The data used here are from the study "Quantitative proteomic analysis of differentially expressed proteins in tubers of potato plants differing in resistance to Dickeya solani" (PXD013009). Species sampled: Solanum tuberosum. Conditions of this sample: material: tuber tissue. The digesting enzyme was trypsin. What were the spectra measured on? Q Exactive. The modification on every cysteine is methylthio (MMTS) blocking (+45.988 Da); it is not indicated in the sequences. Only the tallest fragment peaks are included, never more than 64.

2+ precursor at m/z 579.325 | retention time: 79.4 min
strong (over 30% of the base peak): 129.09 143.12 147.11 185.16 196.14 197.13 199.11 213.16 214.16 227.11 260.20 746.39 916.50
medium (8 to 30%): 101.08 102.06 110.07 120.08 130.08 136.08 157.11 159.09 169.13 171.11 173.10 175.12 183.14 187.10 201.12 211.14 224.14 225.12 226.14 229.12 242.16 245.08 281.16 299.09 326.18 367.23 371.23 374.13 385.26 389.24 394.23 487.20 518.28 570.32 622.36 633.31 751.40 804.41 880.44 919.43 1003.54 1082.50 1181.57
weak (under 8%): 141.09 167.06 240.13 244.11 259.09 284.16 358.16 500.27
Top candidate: QIGILDEELK
How sure: 99%
PTMs: none
Chemical formula: C51H88N12O18
Monoisotopic mass: 1156.6340 Da
Bond coverage: 7 of 9
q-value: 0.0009
Order not shown by the fragments: Q1-I2, G3-I4
Interpreted peaks: 147.11 y1, 214.16 a2, 224.14 b2-H2O, 225.12 b2-NH3, 260.20 y2, 281.16 b3-H2O, 358.16 int LDE, 371.23 y3-H2O, 389.24 y3, 487.20 int LDEE, 500.27 y4-H2O, 518.28 y4, 570.32 precursor-H2O^2+, 622.36 b6-H2O, 633.31 y5, 746.39 y6, 751.40 b7-H2O, 880.44 b8-H2O, 916.50 y8